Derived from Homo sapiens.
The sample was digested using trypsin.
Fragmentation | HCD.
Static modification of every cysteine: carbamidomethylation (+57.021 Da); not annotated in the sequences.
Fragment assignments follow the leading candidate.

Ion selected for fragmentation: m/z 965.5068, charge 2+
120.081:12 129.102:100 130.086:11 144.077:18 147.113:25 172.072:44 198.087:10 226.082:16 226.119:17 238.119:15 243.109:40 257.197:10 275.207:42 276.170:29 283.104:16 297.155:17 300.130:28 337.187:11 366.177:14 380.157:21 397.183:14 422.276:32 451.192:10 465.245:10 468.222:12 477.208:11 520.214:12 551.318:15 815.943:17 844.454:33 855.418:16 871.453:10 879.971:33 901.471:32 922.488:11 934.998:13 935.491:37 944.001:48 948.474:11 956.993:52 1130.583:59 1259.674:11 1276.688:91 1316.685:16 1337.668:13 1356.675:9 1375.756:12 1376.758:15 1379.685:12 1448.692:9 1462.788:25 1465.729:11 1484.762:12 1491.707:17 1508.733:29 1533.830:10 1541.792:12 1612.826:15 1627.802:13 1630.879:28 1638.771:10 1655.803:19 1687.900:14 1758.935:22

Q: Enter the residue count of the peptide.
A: 17 residues.

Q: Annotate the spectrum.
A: 147.113 [y1], 275.207 [y2], 422.276 [y3], 551.318 [y4], 1276.688 [y10], 1375.756 [y11], 1462.788 [y12], 1533.830 [y13], 1630.879 [y14], 815.943 [y14²⁺], 1687.900 [y15], 844.454 [y15²⁺], 1758.935 [y16], 879.971 [y16²⁺], 172.072 [b1], 243.109 [b2], 300.130 [b3], 397.183 [b4], 468.222 [b5], 1379.685 [b13], 1508.733 [b14], 1655.803 [b15], 129.102 [y1-H2O], 130.086 [y1-NH3], 257.197 [y2-H2O], 871.453 [y16-NH3²⁺], 226.082 [b2-NH3], 283.104 [b3-NH3], 380.157 [b4-NH3], 451.192 [b5-NH3], 1491.707 [b14-NH3], 1638.771 [b15-NH3], 144.077 [a1], 1627.802 [a15], 956.993 [precursor-NH3²⁺], 226.119 [int(AGP)], 276.170 [int(FK)], 297.155 [int(AGPA)], 120.081 [Imm-F], 1376.758 [y11+i]

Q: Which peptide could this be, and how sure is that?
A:
- (carb)-QAGPASVPLRTEEEFKK	99%

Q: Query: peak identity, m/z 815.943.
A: The peak at m/z 815.943 is the ion y14²⁺, which here means the last 14 residues (PASVPLRTEEEFKK), charge 2+.

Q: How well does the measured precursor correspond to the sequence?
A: Theory gives m/z 965.5051; the error is then +1.8 ppm.

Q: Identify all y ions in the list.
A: y1, y2, y3, y4, y10, y11, y12, y13, y14, y15 and y16.